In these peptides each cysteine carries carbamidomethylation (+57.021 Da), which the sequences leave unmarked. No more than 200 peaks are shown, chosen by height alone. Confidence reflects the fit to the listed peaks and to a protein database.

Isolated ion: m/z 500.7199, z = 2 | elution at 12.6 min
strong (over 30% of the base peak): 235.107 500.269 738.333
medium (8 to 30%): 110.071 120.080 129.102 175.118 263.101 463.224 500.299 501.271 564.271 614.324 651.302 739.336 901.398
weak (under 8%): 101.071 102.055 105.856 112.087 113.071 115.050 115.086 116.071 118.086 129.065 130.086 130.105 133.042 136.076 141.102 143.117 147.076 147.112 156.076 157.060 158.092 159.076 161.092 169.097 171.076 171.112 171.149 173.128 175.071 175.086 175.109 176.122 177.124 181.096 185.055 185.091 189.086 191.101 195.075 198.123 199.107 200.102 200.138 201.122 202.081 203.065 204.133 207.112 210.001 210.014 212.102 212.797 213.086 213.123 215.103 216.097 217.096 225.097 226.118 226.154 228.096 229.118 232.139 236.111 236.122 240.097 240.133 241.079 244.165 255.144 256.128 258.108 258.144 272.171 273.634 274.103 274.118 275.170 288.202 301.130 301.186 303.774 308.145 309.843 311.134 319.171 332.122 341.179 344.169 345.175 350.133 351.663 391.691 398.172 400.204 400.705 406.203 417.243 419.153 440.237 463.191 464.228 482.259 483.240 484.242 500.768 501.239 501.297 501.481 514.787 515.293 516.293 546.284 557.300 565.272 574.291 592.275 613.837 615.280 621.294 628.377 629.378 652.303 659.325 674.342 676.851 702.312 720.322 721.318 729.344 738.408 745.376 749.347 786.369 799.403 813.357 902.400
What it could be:
1. DFSSTGSSGR | 99%
Molecular formula: C39H61N13O18; Calculated monoisotopic mass: 999.4258 Da; Precursor error: -0.5 ppm; Backbone bonds with an ion: 8 of 9; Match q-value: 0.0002; Observed mass: 999.425 Da
Annotation:
- 112.087: immonium R-NH3
- 120.080: immonium F
- 147.076: internal SS-CO
- 157.060: internal SS-H2O
- 158.092: y1-NH3
- 159.076: internal TG
- 161.092: internal ST-CO
- 171.076: internal ST-H2O
- 175.071: internal SS
- 175.118: y1
- 176.122: y1 iso1
- 189.086: internal ST
- 232.139: y2
- 235.107: a2
- 236.111: a2 iso1
- 263.101: b2
- 273.634: y6-H2O^2
- 319.171: y3
- 332.122: b3-H2O
- 350.133: b3
- 406.203: y4
- 419.153: b4-H2O
- 463.224: y5
- 464.228: y5 iso1
- 564.271: y6
- 565.272: y6 iso1
- 651.302: y7
- 652.303: y7 iso1
- 720.322: y8-H2O
- 738.333: y8
- 739.336: y8 iso1

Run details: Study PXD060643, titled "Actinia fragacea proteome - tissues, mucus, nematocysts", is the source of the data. Organism: Actinia fragacea. Protease: trypsin. Measured on Q Exactive HF.